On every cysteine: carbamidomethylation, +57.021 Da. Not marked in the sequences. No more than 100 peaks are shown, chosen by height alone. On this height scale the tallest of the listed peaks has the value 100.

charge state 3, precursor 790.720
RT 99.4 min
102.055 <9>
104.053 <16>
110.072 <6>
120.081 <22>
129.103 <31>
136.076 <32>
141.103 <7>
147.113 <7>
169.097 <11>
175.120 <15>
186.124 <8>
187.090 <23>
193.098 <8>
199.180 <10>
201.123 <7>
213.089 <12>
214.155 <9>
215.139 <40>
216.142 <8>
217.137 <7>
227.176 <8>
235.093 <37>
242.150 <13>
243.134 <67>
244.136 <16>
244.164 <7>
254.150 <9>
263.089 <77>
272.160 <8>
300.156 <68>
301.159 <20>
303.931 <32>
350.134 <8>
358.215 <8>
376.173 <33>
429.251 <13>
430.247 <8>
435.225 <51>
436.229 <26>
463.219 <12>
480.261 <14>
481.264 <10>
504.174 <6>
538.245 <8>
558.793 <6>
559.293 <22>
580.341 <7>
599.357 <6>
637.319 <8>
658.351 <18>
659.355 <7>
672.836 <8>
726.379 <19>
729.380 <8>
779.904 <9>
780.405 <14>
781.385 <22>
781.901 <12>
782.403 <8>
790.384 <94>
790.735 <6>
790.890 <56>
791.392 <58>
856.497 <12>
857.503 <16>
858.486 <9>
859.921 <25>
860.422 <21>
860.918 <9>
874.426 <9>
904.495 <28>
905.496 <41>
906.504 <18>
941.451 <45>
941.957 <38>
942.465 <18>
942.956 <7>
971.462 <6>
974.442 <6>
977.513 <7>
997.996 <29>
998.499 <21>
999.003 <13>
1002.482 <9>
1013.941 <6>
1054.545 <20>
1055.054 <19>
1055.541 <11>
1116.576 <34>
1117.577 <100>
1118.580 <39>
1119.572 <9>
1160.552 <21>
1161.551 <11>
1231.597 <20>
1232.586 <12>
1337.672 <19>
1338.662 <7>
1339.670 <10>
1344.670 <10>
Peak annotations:
102.055  imm. E
104.053  imm. M
136.076  imm. Y
175.120  y1
235.093  a2
254.150  int. LAS-H2O
263.089  b2
272.160  int. LAS
358.215  int. MIL
376.173  b3
658.351  y5
659.355  y5 isotope
672.836  y12++
729.380  y13++
779.904  y14++
780.405  y14++ isotope
859.921  y15++
860.422  y15++ isotope
860.918  y15++ 2nd isotope
874.426  y7
941.451  y16++
941.957  y16++ isotope
942.465  y16++ 2nd isotope
997.996  y17++
998.499  y17++ isotope
999.003  y17++ 2nd isotope
1002.482  y8
1054.545  y18++
1055.054  y18++ isotope
1160.552  y10
1161.551  y10 isotope
1231.597  y11
1344.670  y12
Candidates: {"MMILYCTLLASAQSEPEKER": "confident"}
Chemical formula: C101H168N26O33S3; Monoisotopic mass: 2369.1429 Da; Share of listed intensity explained: 33%; Backbone bonds with an ion: 13 of 19; Protein match: U5 small nuclear ribonucleoprotein 200 kDa helicase (Snrnp200, Q6P4T2); Organism: Mus musculus; Neutral mass: 2369.138 Da; Order not fixed by the main ion series: S11-A12, S14-E15, P16-E19

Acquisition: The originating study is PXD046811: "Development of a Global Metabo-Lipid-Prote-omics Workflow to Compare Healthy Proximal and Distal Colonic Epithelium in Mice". The sample was obtained from Mus musculus. Recorded for this sample: genotype: wild type; health: healthy. Proteins were cut into peptides with trypsin. Data were collected with HCD fragmentation on Q Exactive HF-X.